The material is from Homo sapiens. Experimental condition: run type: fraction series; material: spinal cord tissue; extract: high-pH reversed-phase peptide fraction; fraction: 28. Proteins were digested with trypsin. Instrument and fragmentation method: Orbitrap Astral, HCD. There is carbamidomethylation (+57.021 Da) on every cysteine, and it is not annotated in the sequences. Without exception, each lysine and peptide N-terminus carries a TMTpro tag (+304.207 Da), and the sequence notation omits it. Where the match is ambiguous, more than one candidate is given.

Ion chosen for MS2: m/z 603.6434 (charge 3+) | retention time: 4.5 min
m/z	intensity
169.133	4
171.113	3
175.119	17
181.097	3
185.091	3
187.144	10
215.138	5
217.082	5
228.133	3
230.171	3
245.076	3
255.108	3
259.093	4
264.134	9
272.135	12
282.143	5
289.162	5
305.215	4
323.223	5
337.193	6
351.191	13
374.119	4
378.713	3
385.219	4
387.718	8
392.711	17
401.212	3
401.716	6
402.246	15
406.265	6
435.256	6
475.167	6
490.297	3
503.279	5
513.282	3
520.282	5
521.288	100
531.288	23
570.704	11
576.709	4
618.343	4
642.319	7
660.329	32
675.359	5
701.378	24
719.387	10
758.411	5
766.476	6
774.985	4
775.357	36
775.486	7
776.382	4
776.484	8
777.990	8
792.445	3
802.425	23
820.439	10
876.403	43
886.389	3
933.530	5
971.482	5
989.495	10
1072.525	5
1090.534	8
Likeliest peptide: TDPTTLTDEEINR
How sure: 0.99
Elemental formula: C69[13C]7H126N18[15N]2O30 | Mass error: -2.2 ppm | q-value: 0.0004 | From protein: C-1-tetrahydrofolate synthase, cytoplasmic (MTHFD1, P11586) | Residues: 505-517 | Taxon: Homo sapiens | Measured neutral mass: 1807.908 Da
Peak assignments: 175.119: y1, 187.144: int. TL-CO, 215.138: int. TL, 217.082: int. TD, 228.133: int. IN, 245.076: int. DE, 259.093: int. EE, 272.135: y2-NH3, 289.162: y2, 305.215: cleaved tag, 374.119: int. DEE, 385.219: y3-NH3, 402.246: y3, 406.265: b1, 475.167: int. TDEE, 503.279: b2-H2O, 513.282: y4-H2O, 521.288: b2, 531.288: y4, 618.343: b3, 642.319: y5-H2O, 660.329: y5, 701.378: b4-H2O, 719.387: b4, 775.357: y6, 792.445: a5, 802.425: b5-H2O, 820.439: b5, 876.403: y7, 933.530: b6, 971.482: y8-H2O, 989.495: y8, 1072.525: y9-H2O, 1090.534: y9